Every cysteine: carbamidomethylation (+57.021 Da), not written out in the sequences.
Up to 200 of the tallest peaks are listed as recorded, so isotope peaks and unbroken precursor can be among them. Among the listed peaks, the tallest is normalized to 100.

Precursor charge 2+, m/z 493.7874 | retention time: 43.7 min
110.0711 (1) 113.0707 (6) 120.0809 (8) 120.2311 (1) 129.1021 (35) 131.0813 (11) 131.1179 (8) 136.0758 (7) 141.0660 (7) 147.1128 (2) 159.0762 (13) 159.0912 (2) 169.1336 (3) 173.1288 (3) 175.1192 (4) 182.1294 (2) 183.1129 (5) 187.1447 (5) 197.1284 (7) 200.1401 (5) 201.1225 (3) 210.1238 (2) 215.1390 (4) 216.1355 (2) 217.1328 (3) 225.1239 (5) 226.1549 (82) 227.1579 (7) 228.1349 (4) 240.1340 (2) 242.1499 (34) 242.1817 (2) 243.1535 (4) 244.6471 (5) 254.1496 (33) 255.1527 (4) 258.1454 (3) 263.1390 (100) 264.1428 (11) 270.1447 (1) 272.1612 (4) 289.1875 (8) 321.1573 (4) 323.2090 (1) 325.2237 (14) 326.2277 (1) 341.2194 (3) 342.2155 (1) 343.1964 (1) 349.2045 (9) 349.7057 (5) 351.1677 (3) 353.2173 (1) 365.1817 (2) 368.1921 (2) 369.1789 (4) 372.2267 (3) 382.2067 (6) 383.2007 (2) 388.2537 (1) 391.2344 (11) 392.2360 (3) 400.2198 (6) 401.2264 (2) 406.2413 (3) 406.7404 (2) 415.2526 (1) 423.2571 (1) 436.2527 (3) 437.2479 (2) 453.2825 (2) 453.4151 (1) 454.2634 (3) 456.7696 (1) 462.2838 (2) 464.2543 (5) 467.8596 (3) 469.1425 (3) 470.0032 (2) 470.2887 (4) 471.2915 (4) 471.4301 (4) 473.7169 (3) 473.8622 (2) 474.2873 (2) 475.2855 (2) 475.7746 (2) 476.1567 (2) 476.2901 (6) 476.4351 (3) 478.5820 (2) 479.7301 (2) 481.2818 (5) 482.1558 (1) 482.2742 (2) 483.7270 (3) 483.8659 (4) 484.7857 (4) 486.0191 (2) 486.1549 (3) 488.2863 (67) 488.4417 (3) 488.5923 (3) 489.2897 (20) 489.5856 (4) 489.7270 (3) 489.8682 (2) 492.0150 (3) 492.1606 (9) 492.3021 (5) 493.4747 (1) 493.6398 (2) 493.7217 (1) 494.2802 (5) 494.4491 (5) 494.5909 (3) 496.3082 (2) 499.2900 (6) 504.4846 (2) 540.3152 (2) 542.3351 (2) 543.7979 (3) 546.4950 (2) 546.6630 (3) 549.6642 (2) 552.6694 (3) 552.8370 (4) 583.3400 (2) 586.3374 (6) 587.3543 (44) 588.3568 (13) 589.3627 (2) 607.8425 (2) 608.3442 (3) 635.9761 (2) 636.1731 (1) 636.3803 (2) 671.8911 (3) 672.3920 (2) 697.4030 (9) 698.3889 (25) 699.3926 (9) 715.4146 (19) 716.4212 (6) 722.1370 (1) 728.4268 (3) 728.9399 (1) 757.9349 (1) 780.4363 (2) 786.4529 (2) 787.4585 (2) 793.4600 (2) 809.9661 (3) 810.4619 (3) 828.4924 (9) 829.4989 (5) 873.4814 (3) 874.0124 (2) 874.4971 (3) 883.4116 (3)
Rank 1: GTLQVPKPF (confident)
PTMs: none | Matched intensity: 65% | Bonds covered: 6 of 8 | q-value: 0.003 | Protein match: Oxysterol-binding protein-related protein 3 (OSBPL3, Q9H4L5) | Location: 287-295 | Observed mass: 985.560 Da | Stretches of unproven order: G1-T2, P8-F9
Explained peaks: 120.0809: immonium F, 131.0813: a2, 141.0660: b2-H2O, 159.0762: b2, 169.1336: internal VP-CO, 187.1447: internal TL-CO, 197.1284: internal VP, 200.1401: internal QV-CO, 215.1390: internal TL, 226.1549: internal PK, 227.1579: internal PK 13C, 228.1349: internal QV, 242.1499: internal LQ, 243.1535: internal LQ 13C, 244.6471: y4++, 254.1496: b3-H2O, 255.1527: b3-H2O 13C, 263.1390: y2, 264.1428: y2 13C, 272.1612: b3, 323.2090: internal PKP, 325.2237: internal VPK, 326.2277: internal VPK 13C, 341.2194: internal LQV, 343.1964: internal TLQ, 372.2267: a4, 382.2067: b4-H2O, 391.2344: y3, 392.2360: y3 13C, 400.2198: b4, 401.2264: b4 13C, 406.2413: y7-NH3++, 406.7404: y7-NH3++ 13C, 453.2825: internal QVPK, 471.2915: a5, 481.2818: b5-H2O, 484.7857: precursor-H2O++, 488.2863: y4, 489.2897: y4 13C, 499.2900: b5, 587.3543: y5, 588.3568: y5 13C, 589.3627: y5 13C2, 698.3889: y6-NH3, 699.3926: y6-NH3 13C, 715.4146: y6, 716.4212: y6 13C, 828.4924: y7, 829.4989: y7 13C

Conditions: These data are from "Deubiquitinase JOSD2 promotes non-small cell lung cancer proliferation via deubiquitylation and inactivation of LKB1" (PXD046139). Sample source (organism): Homo sapiens. Sample details: material: cell lysate affinity pull-down. Digestion: trypsin. Instrument and fragmentation method: Q Exactive Plus, HCD.